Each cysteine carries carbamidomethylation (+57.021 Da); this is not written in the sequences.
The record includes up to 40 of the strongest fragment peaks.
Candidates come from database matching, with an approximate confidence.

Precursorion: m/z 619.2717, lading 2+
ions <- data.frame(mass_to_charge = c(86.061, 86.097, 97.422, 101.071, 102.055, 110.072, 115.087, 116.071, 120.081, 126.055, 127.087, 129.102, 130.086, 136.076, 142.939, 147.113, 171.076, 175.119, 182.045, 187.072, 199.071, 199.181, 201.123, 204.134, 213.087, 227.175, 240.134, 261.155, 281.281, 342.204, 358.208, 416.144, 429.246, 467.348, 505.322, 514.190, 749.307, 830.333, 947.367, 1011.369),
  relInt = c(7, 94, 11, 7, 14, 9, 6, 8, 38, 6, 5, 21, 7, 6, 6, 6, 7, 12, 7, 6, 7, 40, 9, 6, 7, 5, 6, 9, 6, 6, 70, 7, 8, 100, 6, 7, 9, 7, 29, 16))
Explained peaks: 86.097 [immonium L/I] | 129.102 [y1-H2O] | 130.086 [y1-NH3] | 147.113 [y1] | 199.181 [a2] | 204.134 [y2] | 227.175 [b2] | 261.155 [y3] | 342.204 [b3] | 358.208 [y4] | 429.246 [y5] | 749.307 [y7] | 947.367 [y9-CH4SO] | 1011.369 [y9]
Sequence: ILDM[Oxidation]CCAPGGK - high
Modifications: oxidation on M4
Elemental formula: C49H84N14O17S3
Precursor mass error: -1.0 ppm
Share of listed intensity explained: 51%
Bonds covered: 8 of 10
Measured neutral mass: 1236.529 Da
Order not shown by the fragments: none

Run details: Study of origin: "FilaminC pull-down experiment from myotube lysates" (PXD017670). Organisms in this study: Homo sapiens and Mus musculus. Experimental condition: strain: C2 myotubes; material: myotube lysate pull-down eluate (gel band). Protease for the digest: trypsin. Instrument | Q Exactive. Where isotope peaks gave a fragment's charge, it was converted to its singly charged m/z.